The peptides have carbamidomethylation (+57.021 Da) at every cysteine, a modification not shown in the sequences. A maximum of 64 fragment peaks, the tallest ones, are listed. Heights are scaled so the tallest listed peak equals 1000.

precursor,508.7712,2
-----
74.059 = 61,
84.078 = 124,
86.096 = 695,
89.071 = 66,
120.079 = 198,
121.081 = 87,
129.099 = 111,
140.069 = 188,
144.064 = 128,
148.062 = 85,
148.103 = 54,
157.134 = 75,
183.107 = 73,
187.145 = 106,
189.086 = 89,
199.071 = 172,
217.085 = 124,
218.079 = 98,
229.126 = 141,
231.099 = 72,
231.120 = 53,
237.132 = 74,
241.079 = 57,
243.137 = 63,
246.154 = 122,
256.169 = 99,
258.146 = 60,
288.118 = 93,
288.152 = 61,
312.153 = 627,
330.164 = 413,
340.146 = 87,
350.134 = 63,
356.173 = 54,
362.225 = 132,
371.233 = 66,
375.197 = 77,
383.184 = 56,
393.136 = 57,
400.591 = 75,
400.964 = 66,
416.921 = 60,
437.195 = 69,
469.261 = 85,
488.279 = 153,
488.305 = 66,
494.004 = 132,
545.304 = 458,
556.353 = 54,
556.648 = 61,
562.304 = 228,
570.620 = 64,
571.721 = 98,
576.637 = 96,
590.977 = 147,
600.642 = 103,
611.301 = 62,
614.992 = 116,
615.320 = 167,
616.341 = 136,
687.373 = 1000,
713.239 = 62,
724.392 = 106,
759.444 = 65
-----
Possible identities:
1) DTIAAGIEAR (prob. 99%)
PTMs: none; Chemical formula: C42H73N13O16; Calculated mass: 1015.5298 Da; Error: -1.9 ppm; Bond coverage: 7 of 9; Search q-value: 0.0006; Observed mass: 1015.528 Da; Order not fixed by the main ion series: D1-T2, A9-R10
Annotated peaks: 74.059: Imm-T, 86.096: Imm-L/I, 189.086: a2+, 199.071: b2-H2O+, 217.085: b2+, 229.126: y2-NH3+, 246.154: y2+, 312.153: b3-H2O+, 330.164: b3+, 375.197: y3+, 383.184: b4-H2O+, 488.279: y4+, 545.304: y5+, 616.341: y6+, 687.373: y7+

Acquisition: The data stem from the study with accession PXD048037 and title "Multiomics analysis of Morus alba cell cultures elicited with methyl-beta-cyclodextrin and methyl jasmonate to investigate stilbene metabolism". The analysed material came from Morus alba. Experimental condition: material: suspension culture cells; extract: total protein, phenol extraction, tryptic digest. Proteins were subjected to digestion with trypsin. The instrument was 6550 iFunnel Q-TOF LC/MS, and the fragmentation method was CID.